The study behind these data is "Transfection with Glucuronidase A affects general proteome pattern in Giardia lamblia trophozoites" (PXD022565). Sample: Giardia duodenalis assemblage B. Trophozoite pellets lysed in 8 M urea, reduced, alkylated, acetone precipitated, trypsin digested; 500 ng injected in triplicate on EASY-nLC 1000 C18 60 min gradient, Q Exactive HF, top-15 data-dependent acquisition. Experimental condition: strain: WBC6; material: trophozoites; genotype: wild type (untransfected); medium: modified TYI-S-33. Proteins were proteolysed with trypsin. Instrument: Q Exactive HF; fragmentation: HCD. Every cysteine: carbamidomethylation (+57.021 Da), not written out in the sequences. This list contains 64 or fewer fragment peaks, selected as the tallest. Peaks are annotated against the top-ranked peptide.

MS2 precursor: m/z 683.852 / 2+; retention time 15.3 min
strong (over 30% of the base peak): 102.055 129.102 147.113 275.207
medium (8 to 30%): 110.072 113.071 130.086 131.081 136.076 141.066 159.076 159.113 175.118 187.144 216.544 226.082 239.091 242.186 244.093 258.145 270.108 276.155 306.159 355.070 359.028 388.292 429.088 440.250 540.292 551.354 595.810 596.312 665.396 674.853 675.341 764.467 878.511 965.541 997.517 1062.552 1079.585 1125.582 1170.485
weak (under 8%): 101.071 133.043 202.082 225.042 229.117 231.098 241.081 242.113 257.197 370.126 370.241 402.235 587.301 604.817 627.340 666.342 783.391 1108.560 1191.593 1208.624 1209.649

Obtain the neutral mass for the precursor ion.
From (m/z − 1.00728) × 2 we get 1365.689 Da.

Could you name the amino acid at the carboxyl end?
Lysine, written K.

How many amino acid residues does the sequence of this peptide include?
Residue count: 12.

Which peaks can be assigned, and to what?
imm(E) (102.06) | y1-H2O (129.10) | y1-NH3 (130.09) | a2 (131.08) | imm(Y) (136.08) | b2-H2O (141.07) | y1 (147.11) | b2 (159.08) | internal-NS (202.08) | internal-EN-H2O (226.08) | internal-TE (231.10) | internal-EN (244.09) | y2-H2O (257.20) | b3-H2O (270.11) | y2 (275.21) | y3 (388.29) | y9++ (540.29) | y4 (551.35) | y10-H2O++ (595.81) | y10-H2O++ isotope (596.31) | y10++ (604.82) | y5 (665.40) | prec-H2O++ (674.85) | prec-NH3++ (675.34) | y6 (764.47) | y7 (878.51) | y8 (965.54) | y9-NH3 (1062.55) | y9 (1079.59) | y10-NH3 (1191.59) | y10 (1208.62)

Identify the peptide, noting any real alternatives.
GTENSNVNYIKK (0.99)
Apparently also in the isolation window: LKQTLSEYKEK, 2+, precursor 683.88. Ions: b2 (242.19) | y2 (276.16) | b3 (370.24) | y6 (783.39) | y8 (997.52) | y9 (1125.58)